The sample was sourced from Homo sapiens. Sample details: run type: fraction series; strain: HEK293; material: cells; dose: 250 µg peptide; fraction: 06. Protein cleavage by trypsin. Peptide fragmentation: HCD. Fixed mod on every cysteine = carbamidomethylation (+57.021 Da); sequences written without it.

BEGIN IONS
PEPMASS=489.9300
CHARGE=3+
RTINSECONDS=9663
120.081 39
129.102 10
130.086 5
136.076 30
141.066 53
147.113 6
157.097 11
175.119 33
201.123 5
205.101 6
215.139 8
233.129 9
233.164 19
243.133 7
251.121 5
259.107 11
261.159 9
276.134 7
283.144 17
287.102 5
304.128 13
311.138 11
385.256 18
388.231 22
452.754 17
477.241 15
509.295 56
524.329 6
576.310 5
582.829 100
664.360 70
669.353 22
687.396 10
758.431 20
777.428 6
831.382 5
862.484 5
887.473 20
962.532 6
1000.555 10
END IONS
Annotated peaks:
- 175.119: y1
- 385.256: y3
- 388.231: y6^2
- 452.754: y7^2
- 509.295: y8^2
- 582.829: y9^2
- 664.360: y10^2
- 141.066: b1
- 304.128: b2
- 524.329: y4-17
- 687.396: y5-17
- 758.431: y6-17
- 887.473: y7-17
- 1000.555: y8-17
- 276.134: a2
- 215.139: int(LE-28)
- 233.164: int(FL-28)
- 243.133: int(LE)
- 261.159: int(FL)
- 283.144: int(YF-28)
- 311.138: int(YF)
- 120.081: immonium F
- 136.076: immonium Y
Candidates, best first:
1. [Carbamyl]-PYFLEAYRPIR, 0.99
Mods: carbamylation on the N-terminus
Formula: C70H102N18O17
Explained intensity: 81%
Bond coverage: 7 of 10
Protein: Transitional endoplasmic reticulum ATPase (VCP, P55072)
Protein positions: 137-147
Order not shown by the fragments: A6-R8, P9-I10